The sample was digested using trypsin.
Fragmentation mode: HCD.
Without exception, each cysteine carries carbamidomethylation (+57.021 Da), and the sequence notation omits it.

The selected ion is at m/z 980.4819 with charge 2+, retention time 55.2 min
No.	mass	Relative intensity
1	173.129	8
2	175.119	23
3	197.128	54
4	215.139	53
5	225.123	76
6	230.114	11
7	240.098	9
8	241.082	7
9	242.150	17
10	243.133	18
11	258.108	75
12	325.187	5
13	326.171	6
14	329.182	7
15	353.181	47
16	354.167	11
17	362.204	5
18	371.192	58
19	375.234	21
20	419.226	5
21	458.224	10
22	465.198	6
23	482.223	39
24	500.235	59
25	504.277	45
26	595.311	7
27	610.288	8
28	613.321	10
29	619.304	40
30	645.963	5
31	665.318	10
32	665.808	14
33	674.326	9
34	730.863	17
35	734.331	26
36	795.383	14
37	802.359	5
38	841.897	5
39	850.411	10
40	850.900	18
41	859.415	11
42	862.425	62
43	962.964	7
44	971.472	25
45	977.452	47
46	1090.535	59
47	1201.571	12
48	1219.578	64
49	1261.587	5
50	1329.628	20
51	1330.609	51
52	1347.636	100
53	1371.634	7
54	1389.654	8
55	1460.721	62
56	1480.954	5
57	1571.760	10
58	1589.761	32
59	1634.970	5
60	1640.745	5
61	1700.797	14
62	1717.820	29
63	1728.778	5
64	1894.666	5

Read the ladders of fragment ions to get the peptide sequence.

At charge 2+, a precursor m/z of 980.4819 gives a neutral mass of 1958.949 Da.

y series from the C-terminal end, starting value H2O + H+ (19.018):
y1 175.119: +156.101 = R
y3 375.234: +200.115 = a gap that may be L/I + S, or T + V (this step gives no order)
y4 504.277: +129.043 = E
y5 619.304: +115.027 = D
y6 734.331: +115.027 = D
y7 862.425: +128.094 = K
y8 977.452: +115.027 = D
y9 1090.535: +113.083 = L/I
y10 1219.578: +129.043 = E
y11 1347.636: +128.058 = Q
y12 1460.721: +113.085 = L/I
y13 1589.761: +129.040 = E
y14 1717.820: +128.059 = Q
Intact peptide (MH+) less the final y ion: 242.14 = a gap that may be E + L/I, or K + N (this step gives no order)

For the b series, read from the N-terminus and start from a proton (1.007):
b2 243.133: +242.126 = a gap that may be E + L/I, or K + N (this step gives no order)
b3 371.192: +128.059 = Q
b4 500.235: +129.043 = E
b5 613.321: +113.086 = L/I

These singly charged ions give only part of the sequence: <242.126>QELQELDKDDE<200.115>R. Read L as L or I.

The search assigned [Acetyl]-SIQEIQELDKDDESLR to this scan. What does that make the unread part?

- [Acetyl]-SI: calculated 242.127, observed 242.126
- SL: calculated 200.116, observed 200.115
Whole peptide: calculated 1958.943 Da, measured 1958.949.

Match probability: 0.99
Identified fragments: 175.12 y1; 215.14 a2; 225.12 b2-H2O; 230.11 internal QE-CO; 240.10 internal QE-H2O; 242.15 internal IQ; 243.13 b2; 258.11 internal QE; 353.18 b3-H2O; 354.17 b3-NH3; 371.19 b3; 375.23 y3; 482.22 b4-H2O; 500.24 b4; 504.28 y4; 595.31 b5-H2O; 610.29 y10++; 613.32 b5; 619.30 y5; 665.32 y11-H2O++; 665.81 y11-NH3++; 674.33 y11++; 730.86 y12++; 734.33 y6; 795.38 y13++; 850.41 y14-H2O++; 850.90 y14-NH3++; 859.42 y14++; 862.43 y7; 971.47 parent-H2O++; 977.45 y8; 1090.54 y9; 1201.57 y10-H2O; 1219.58 y10; 1329.63 y11-H2O; 1330.61 y11-NH3; 1347.64 y11; 1460.72 y12; 1571.76 y13-H2O; 1589.76 y13; 1700.80 y14-NH3; 1717.82 y14